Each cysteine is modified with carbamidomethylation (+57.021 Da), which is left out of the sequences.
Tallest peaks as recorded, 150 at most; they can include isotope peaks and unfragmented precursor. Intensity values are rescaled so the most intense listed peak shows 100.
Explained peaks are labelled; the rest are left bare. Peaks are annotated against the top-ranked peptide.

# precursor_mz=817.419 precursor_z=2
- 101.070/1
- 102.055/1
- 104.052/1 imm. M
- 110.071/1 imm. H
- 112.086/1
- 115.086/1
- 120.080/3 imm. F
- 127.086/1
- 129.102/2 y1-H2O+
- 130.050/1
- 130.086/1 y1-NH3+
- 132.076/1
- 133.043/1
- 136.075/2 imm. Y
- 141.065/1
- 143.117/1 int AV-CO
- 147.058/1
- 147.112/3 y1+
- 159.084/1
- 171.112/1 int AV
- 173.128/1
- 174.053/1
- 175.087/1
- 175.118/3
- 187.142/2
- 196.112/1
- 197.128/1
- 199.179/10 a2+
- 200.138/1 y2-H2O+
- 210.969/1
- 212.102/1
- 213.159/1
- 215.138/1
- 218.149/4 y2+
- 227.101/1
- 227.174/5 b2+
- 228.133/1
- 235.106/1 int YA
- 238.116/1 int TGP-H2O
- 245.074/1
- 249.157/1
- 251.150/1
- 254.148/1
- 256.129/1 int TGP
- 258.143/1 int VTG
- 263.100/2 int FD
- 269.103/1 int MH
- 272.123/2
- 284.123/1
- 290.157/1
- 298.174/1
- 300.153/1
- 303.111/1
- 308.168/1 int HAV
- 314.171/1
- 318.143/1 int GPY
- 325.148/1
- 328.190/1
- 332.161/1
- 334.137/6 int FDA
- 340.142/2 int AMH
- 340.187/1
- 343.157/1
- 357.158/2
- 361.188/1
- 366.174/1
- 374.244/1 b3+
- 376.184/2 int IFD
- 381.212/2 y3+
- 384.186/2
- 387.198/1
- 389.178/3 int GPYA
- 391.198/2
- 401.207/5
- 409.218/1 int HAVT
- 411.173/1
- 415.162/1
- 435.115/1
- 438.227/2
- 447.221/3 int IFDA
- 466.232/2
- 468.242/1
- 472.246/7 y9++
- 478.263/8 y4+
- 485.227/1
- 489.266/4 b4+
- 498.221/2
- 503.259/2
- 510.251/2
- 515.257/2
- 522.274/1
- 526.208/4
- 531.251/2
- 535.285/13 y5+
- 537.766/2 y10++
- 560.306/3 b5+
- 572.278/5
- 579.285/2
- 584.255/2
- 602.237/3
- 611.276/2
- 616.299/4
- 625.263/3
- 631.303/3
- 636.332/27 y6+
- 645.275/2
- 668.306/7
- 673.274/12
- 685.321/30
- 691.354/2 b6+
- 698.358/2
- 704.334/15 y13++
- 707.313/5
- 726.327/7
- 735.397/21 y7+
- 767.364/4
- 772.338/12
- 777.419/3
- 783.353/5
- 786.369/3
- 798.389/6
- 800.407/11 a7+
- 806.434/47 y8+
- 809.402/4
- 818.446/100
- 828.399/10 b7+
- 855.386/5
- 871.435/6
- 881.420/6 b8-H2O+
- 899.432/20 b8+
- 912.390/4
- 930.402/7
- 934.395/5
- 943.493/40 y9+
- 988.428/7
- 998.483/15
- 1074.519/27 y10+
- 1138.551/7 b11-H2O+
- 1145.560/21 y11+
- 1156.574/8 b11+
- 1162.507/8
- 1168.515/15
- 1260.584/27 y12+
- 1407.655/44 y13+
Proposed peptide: LIFDAMHAVTGPYAK 0.99
PTMs: none
Elemental formula: C76H116N18O20S
Calculated monoisotopic mass: 1632.8334 Da
Backbone bonds with an ion: 13 of 14
Protein: Phosphoglucomutase (A6XGS3)
Residues: 104-118

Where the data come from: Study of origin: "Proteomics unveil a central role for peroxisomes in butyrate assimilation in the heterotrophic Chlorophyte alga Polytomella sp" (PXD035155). Species of origin: Polytomella sp. SAG 198.80. Sample details: strain: SAG 198.80; material: cells; medium: HAP medium with acetate (1 gC/L); time: exponential growth phase. Cleavage enzyme: trypsin. The mass spectrometer was Q Exactive HF.